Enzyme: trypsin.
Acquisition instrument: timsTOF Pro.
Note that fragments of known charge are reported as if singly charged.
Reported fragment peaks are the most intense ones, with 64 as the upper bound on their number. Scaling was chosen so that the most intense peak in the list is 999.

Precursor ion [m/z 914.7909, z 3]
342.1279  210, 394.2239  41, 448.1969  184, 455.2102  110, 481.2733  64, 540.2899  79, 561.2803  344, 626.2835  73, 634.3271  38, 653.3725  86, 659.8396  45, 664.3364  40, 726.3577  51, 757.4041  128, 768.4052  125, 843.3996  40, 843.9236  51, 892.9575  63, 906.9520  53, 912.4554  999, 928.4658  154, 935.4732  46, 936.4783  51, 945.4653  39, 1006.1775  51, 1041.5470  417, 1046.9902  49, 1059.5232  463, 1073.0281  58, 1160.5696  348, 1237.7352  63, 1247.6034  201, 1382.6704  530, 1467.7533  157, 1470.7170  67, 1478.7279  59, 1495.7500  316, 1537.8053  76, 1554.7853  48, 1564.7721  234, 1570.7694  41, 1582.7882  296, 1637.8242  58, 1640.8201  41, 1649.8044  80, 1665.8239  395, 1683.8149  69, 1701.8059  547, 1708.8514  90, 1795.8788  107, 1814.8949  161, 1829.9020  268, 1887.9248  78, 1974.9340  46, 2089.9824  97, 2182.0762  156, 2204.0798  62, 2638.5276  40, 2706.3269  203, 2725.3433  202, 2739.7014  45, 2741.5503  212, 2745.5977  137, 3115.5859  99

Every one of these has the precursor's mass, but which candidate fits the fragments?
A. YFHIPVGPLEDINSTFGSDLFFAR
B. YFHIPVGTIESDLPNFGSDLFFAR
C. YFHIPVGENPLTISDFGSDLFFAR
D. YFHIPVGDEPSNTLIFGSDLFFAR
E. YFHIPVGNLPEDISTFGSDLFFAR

The peptide is YFHIPVGNLPEDISTFGSDLFFAR (E). How many b and y ions does each candidate match? 17 for A, 13 for B, 14 for C, 14 for D and 21 for E.

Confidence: secure, 99%
Peak labels: [(540.2899, "y4"), (653.3725, "y5"), (768.4052, "y6"), (912.4554, "y8"), (1059.5232, "y9"), (1160.5696, "y10"), (1247.6034, "y11"), (1701.8059, "y15"), (1814.8949, "y16"), (2182.0762, "y20"), (448.1969, "b3"), (561.2803, "b4"), (757.4041, "b6"), (928.4658, "b8"), (1041.5470, "b9"), (634.3271, "b11^2"), (1382.6704, "b12"), (1495.7500, "b13"), (1582.7882, "b14"), (1887.9248, "b17"), (2089.9824, "b19"), (1478.7279, "b13-17"), (1564.7721, "b14-18"), (1665.8239, "b15-18"), (906.9520, "b16-18^2"), (1467.7533, "a13"), (1554.7853, "a14"), (342.1279, "int. PED"), (455.2102, "int. LPED"), (481.2733, "int. PVGNL")]